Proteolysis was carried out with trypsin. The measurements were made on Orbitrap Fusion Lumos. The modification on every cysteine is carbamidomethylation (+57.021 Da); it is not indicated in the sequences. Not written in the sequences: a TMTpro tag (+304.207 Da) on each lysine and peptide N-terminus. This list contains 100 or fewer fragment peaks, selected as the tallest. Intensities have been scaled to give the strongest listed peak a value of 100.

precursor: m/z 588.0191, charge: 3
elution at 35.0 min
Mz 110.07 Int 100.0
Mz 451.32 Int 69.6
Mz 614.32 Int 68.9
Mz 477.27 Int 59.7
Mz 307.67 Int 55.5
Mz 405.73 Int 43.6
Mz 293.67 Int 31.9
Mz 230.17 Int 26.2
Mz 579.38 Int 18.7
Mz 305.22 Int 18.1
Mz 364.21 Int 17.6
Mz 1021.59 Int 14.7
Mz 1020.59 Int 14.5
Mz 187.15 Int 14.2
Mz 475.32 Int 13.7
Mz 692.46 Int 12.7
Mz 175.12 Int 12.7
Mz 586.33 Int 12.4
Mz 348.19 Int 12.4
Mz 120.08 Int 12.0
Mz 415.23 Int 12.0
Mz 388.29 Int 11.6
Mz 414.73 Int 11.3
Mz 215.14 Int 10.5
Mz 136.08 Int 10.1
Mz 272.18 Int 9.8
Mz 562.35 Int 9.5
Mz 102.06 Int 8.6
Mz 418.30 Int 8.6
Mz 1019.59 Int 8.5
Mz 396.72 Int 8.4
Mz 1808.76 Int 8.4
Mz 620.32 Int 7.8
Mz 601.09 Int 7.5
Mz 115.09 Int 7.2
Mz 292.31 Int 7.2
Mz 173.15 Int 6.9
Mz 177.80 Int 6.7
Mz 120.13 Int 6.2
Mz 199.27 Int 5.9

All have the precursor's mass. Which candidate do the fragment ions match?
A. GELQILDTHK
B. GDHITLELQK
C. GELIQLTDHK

Answer: B
Count of matched b and y ions: 1 for A, 8 for B and 1 for C.

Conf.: near certain, 99%
What each peak is:
102.06	imm(E)
110.07	imm(H)
187.15	int. IT-CO
215.14	int. IT
305.22	whole tag
307.67	b3++
364.21	b4++
405.73	b5-H2O++
414.73	b5++
415.23	b5++ M+1
451.32	y1
477.27	b2
562.35	y2-NH3
579.38	y2
586.33	a3
614.32	b3
692.46	y3